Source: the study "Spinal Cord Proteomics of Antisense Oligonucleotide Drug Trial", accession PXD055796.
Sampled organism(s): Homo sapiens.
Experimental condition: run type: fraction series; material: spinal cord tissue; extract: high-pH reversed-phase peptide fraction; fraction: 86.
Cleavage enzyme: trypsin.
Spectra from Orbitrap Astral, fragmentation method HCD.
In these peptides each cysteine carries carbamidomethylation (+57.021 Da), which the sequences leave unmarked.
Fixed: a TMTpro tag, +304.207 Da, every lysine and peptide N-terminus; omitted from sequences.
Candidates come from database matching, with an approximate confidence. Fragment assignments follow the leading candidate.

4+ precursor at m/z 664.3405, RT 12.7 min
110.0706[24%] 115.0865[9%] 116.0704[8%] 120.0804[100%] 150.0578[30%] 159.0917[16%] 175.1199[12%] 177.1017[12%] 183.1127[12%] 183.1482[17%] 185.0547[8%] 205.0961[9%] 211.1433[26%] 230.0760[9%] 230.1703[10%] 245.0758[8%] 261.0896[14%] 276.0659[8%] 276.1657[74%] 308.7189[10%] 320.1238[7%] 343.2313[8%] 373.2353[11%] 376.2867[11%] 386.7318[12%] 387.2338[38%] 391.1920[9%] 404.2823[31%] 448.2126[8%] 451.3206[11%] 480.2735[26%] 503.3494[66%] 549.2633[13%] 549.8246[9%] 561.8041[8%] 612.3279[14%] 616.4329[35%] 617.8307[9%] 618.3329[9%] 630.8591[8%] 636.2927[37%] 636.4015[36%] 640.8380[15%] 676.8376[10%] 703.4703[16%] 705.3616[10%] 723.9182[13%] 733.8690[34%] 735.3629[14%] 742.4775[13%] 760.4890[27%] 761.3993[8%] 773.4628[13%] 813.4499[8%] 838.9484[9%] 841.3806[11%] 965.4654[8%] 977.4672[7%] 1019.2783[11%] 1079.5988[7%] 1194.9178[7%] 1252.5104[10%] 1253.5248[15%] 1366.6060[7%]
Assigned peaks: 175.1199 y1, 276.1657 y2, 391.1920 y3, 448.2126 y4, 549.2633 y5, 636.2927 y6, 735.3629 y7, 977.4672 y9, 1252.5104 y11, 404.2823 b1, 503.3494 b2, 616.4329 b3, 703.4703 b4, 760.4890 b5, 1079.5988 b8, 742.4775 b5-H2O, 376.2867 a1, 177.1017 internal GF-CO, 183.1482 internal PL-CO, 205.0961 internal GF, 211.1433 internal PL, 230.0760 internal DN, 276.0659 internal CD, 320.1238 internal FGD, 120.0804 imm. F
Proposed sequence: VVISGFGDPLICDNQVSTGDTR, probability 0.99
Modifications: only the fixed ones | Molecular formula: C107[13C]7H185N29[15N]2O39S | Calculated mass: 2653.3342 Da | Precursor error: -0.5 ppm | Share of listed intensity explained: 52% | Neutral mass: 2653.333 Da